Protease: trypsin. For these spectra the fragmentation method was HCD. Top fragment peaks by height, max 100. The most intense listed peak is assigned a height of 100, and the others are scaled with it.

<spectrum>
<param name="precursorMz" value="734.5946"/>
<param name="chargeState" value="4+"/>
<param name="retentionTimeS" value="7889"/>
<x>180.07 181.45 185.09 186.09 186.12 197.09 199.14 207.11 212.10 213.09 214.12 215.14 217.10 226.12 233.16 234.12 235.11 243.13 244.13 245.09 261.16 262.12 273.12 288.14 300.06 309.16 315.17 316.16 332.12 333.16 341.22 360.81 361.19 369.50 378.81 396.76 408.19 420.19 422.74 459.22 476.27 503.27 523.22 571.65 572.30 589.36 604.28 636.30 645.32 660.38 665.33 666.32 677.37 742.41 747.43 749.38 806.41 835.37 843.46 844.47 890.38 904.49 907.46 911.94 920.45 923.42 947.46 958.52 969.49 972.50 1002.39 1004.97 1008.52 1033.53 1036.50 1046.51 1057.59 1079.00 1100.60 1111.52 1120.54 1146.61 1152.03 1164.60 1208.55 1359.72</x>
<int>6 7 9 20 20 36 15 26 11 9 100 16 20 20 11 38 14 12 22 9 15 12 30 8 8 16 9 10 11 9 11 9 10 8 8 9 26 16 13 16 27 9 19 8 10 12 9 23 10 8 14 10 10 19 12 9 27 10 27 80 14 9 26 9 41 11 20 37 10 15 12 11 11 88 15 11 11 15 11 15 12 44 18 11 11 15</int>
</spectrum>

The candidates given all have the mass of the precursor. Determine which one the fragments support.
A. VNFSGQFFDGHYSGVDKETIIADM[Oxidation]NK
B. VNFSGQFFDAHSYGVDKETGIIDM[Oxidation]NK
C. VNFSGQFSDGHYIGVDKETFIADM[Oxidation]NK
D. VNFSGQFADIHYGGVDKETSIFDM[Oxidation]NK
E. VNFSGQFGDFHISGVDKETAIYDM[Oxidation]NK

B fits best. Tally of matched b and y ions: 8 for A, 15 for B, 6 for C, 6 for D and 6 for E.

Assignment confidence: 99%
Fragment matches: y2 = 261.16 | y3 = 408.19 | y4 = 523.22 | y5 = 636.30 | y6 = 749.38 | y7 = 806.41 | y8 = 907.46 | y9 = 1036.50 | y10 = 1164.60 | y16^2+ = 911.94 | y17^2+ = 947.46 | y18^2+ = 1004.97 | y20^2+ = 1152.03 | b2 = 214.12 | b3 = 361.19 | y2-17 = 244.13 | y4-64 = 459.22 | y5-64 = 572.30 | y7-64 = 742.41 | y8-64 = 843.46 | y9-64 = 972.50 | y10-64 = 1100.60 | b2-17 = 197.09 | a2 = 186.12 | internal SGQ = 273.12 | internal GQF = 333.16 | internal FSGQ = 420.19
Probable co-eluting peptide: IEGEVHPSAILVNPSAITVEK, charge 3, m/z 735.07; its peaks: b2 = 243.13 | y4 = 476.27 | b6 = 665.33 | y8 = 844.47 | b9 = 920.45 | y9 = 958.52 | b10 = 1033.53 | y10 = 1057.59 | b11 = 1146.61 | b13 = 1359.72